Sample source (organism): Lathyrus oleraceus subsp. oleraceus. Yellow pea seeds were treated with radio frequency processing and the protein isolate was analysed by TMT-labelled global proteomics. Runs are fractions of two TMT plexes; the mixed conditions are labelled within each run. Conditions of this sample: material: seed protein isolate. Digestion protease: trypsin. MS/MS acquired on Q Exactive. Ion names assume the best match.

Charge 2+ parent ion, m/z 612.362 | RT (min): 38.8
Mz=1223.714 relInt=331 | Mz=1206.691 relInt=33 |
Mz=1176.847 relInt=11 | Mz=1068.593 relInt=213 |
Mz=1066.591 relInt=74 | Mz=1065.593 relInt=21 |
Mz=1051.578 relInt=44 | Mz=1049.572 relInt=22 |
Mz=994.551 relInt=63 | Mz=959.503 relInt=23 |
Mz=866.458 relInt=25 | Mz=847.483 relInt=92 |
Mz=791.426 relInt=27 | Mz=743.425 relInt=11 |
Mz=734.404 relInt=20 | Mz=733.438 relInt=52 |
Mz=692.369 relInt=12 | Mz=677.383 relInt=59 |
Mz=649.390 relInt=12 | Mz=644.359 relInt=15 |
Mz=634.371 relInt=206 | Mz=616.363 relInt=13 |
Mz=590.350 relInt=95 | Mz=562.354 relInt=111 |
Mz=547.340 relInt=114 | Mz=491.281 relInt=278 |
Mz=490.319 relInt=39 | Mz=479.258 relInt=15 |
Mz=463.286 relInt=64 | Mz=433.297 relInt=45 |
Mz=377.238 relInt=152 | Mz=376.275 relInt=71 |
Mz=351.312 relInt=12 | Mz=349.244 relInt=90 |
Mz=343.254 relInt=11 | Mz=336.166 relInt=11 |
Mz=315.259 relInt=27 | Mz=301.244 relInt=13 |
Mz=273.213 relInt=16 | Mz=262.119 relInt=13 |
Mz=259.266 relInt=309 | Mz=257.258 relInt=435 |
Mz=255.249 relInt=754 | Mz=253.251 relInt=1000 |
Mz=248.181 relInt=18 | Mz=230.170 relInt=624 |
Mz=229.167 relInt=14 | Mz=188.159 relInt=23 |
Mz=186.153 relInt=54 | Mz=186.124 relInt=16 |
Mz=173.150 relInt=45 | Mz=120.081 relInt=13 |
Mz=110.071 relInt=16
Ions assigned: {"376.275": "y1", "433.297": "y2", "490.319": "y3", "547.340": "y4", "634.371": "y5", "733.438": "y6", "847.483": "y7", "377.238": "b1", "491.281": "b2", "590.350": "b3", "677.383": "b4", "734.404": "b5", "791.426": "b6", "616.363": "y5-H2O", "349.244": "a1", "463.286": "a2", "562.354": "a3", "649.390": "a4", "1223.714": "parent", "120.081": "imm. F", "230.170": "intact tag"}
Peptide matches:
1. [+229.1629]-FNVSGGGK[+229.1629] (prob. 0.99)
Calculated monoisotopic mass: 1222.7076 Da
Share of listed intensity explained: 43%
Species: Pisum sativum
Observed mass: 1222.709 Da
Residues whose order the peaks leave open: none